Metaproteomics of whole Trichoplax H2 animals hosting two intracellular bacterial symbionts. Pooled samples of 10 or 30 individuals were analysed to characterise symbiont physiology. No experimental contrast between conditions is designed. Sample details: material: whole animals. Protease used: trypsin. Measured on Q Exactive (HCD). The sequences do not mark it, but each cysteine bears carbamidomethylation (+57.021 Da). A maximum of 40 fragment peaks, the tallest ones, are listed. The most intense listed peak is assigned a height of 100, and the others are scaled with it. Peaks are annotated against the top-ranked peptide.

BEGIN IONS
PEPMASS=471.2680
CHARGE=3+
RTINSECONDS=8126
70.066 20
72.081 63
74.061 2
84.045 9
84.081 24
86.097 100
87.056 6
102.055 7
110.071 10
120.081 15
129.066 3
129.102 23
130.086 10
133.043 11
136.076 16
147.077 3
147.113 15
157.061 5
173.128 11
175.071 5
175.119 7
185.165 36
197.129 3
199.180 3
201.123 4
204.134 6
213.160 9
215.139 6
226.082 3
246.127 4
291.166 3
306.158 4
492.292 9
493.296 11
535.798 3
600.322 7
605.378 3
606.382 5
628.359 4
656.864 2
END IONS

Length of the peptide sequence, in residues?
It contains 13 residues.

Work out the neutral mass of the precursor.
M = (m/z − 1.00728) × 3 = 1410.782 Da.

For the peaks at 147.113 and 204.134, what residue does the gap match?
A gap of 57.021 fits glycine (G), residue mass 57.021.

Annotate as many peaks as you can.
imm. P at 70.066 | imm. V at 72.081 | y1(2+) at 74.061 | imm. E-H2O at 84.045 | imm. K-NH3 at 84.081 | imm. L/I at 86.097 | imm. N at 87.056 | imm. E at 102.055 | y1-H2O at 129.102 | y1-NH3 at 130.086 | y1 at 147.113 | a2 at 185.165 | y2 at 204.134 | b2 at 213.160 | y3 at 291.166 | y10(2+) at 535.798 | y11(2+) at 600.322 | y12(2+) at 656.864

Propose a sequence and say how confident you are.
VLELLRPDANSGK [0.99]

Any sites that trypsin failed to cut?
None were missed.

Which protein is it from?
Splicing factor 3B subunit 3 (TRIADDRAFT_49802, B3RJF1, Trichoplax adhaerens), residues 37 to 49.